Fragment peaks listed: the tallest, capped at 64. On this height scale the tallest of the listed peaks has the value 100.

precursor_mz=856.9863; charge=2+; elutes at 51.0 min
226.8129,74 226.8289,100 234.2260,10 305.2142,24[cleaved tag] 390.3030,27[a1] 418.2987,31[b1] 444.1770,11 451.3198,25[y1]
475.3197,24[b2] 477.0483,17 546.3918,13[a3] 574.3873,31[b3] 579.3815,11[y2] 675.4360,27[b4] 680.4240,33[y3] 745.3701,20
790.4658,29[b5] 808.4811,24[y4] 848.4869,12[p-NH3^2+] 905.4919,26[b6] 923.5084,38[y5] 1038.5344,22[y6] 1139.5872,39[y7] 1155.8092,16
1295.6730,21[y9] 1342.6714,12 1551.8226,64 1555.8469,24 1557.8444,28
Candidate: [+304.2071]-LGVTN[+0.9840]DQTQK[+304.2071], very strong, 99%
Calculated mass: 1711.9602 Da
Explained intensity: 55%
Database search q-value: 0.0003
Source protein: Valine--tRNA ligase (valS, Q6MQK8)
Protein positions: 768-777

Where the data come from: The protease used was trypsin. The data come from Orbitrap Fusion Lumos.